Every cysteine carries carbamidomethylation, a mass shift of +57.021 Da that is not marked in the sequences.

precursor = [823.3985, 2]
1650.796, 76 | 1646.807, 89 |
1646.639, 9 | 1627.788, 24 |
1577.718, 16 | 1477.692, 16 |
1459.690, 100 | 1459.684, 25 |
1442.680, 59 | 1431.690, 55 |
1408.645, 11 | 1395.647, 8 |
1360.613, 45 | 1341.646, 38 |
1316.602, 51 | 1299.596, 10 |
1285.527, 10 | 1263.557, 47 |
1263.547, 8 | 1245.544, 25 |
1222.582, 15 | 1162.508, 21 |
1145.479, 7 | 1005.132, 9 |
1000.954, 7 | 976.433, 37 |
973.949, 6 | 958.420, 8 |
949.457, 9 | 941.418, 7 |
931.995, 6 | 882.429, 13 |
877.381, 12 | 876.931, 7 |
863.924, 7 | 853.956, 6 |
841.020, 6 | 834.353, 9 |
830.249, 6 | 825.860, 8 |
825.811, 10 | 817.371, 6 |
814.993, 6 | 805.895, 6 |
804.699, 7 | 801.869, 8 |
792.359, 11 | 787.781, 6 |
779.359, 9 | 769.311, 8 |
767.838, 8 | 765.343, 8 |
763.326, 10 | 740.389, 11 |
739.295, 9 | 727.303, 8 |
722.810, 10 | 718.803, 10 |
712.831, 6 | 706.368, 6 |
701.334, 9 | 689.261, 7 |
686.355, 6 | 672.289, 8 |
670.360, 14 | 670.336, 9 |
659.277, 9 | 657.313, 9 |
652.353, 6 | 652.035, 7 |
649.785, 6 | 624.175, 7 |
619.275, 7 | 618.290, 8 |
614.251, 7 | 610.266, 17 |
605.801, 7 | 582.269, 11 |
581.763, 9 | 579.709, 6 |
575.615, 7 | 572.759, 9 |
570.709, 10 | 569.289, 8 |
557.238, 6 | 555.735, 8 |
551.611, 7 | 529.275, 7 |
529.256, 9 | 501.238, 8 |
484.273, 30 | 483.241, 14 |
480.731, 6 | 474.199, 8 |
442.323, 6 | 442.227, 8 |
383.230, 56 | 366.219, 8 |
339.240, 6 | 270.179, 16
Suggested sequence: GLKM[+15.9949]DSDNVWTPVPA (prob. 99%)
Modified residues: oxidation on M4; Chemical formula: C72H112N18O24S; Precursor mass error: +0.4 ppm; Bonds covered: 7 of 14; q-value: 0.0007; Residues whose order the peaks leave open: G1-D7, P14-A15
Interpreted peaks: 383.23 = y4; 484.27 = y5; 572.76 = b10-H2O++; 581.76 = b10++; 582.27 = b10++ isotope; 652.35 = y6-H2O; 670.36 = y6; 672.29 = b12-NH3++; 763.33 = b7; 877.38 = b8; 958.42 = b9-H2O; 976.43 = b9; 1145.48 = b10-NH3; 1162.51 = b10; 1245.54 = b11-H2O; 1263.56 = b11; 1360.61 = b12; 1431.69 = a13; 1442.68 = b13-NH3; 1459.69 = b13

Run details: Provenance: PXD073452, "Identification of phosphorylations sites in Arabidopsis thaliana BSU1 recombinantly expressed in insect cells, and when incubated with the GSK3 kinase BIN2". Material from Arabidopsis thaliana was analysed. Peptides were produced with chymotrypsin as the protease.